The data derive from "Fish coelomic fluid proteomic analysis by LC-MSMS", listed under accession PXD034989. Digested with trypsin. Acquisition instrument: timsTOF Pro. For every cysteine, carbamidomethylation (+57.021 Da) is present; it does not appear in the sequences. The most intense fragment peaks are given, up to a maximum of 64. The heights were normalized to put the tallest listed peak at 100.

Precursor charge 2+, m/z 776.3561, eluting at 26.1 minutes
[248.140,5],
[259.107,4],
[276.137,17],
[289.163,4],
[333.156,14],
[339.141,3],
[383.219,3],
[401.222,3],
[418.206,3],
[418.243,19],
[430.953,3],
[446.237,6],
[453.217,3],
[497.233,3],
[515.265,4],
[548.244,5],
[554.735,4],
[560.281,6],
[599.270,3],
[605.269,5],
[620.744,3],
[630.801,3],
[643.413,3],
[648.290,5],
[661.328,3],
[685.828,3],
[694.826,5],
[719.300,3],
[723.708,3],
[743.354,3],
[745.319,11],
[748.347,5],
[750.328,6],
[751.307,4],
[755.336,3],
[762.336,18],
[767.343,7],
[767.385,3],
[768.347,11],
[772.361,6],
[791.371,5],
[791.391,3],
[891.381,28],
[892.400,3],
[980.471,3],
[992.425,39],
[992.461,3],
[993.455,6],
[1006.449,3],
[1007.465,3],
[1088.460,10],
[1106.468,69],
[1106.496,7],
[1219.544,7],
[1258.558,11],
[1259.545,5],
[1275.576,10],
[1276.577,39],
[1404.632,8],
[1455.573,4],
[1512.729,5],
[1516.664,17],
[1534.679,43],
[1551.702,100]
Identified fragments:
- 289.163: y2
- 418.206: y3
- 648.290: y5
- 762.336: y6
- 891.381: y7
- 992.425: y8
- 1106.468: y9
- 1219.544: y10
- 1276.577: y11
- 1404.632: y12
- 276.137: b2
- 333.156: b3
- 446.237: b4
- 560.281: b5
- 661.328: b6
- 745.319: y6-NH3
- 1088.460: y9-H2O
- 1258.558: y11-H2O
- 1259.545: y11-NH3
- 259.107: b2-NH3
- 772.361: b7-H2O
- 248.140: a2
- 418.243: a4
- 767.343: precursor-H2O++
- 1551.702: precursor
Proposed peptide: FQGINTENTEENR - very strong
Elemental formula: C63H98N20O26
Calculated monoisotopic mass: 1550.6961 Da
Error: +1.0 ppm
Share of listed intensity explained: 68%
Backbone bonds with an ion: 10 of 12
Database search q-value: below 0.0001
Protein: Fructose-bisphosphate aldolase (LOC116045046, A0A8C9ZPZ2)
Position in protein: 44-56
Neutral mass: 1550.698 Da
Residues whose order the peaks leave open: T9-E10, N12-R13